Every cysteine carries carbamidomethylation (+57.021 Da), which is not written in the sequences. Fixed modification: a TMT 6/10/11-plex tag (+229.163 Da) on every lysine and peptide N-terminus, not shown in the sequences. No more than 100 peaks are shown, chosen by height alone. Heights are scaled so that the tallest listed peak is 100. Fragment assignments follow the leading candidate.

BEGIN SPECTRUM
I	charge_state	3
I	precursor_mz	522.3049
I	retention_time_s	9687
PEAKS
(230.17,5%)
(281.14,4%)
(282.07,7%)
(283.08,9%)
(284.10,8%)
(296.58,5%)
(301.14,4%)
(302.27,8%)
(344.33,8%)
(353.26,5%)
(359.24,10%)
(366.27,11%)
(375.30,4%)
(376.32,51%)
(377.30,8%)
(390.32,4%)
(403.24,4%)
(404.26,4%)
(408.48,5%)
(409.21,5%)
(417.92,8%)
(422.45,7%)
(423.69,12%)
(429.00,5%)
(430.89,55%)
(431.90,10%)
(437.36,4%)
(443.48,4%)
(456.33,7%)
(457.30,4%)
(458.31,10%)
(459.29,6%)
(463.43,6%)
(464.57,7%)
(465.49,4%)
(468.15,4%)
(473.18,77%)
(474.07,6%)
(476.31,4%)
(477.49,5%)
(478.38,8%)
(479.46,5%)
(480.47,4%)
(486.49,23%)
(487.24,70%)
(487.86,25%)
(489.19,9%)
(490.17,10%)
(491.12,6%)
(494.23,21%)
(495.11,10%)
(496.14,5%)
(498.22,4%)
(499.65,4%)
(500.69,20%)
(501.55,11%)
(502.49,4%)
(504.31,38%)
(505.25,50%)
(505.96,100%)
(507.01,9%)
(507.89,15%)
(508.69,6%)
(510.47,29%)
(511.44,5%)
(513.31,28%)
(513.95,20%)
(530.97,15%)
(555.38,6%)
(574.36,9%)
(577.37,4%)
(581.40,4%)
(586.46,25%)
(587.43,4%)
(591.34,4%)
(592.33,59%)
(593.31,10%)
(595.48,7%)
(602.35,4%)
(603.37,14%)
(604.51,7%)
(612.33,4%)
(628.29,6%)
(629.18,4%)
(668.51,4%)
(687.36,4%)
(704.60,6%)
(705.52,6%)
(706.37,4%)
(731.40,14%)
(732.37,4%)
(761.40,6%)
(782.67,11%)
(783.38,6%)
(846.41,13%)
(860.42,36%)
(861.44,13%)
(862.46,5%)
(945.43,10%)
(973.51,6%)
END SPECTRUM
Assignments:
376.32 → y1 +K
505.25 → y2 +E
592.33 → y3 +S
490.17 → b2 +M(+15.99)L
603.37 → b3 +L
731.40 → b4 +Q
366.27 → b4++
860.42 → b5 +E
430.89 → b5++
973.51 → b6 +L
487.24 → b6++
530.97 → b7++ +S
359.24 → y1-NH3
574.36 → y3-H2O
377.30 → y1 isotope
593.31 → y3 isotope
604.51 → b3 isotope
732.37 → b4 isotope
861.44 → b5 isotope
Likeliest peptide: M(+15.99)LLQELSEK
Confidence in the match: 99%
Formula: C63[13C]8H123N13[15N]2O21S | Error: -1.2 ppm | Explained intensity: 35% | Protein: Optineurin (Optn, Q8K3K8) | Position in protein: 424-432 | Protein's organism: Mus musculus | Precursor neutral mass: 1563.893 Da | Order not fixed by the main ion series: M1-L2

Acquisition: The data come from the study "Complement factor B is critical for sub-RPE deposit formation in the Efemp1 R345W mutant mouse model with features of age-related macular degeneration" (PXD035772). Biological source: Mus musculus. The proteins underwent trypsin digestion. Instrument = Orbitrap Fusion Lumos; fragmentation = CID. Fragment masses are of low resolution, good to about 0.5 m/z.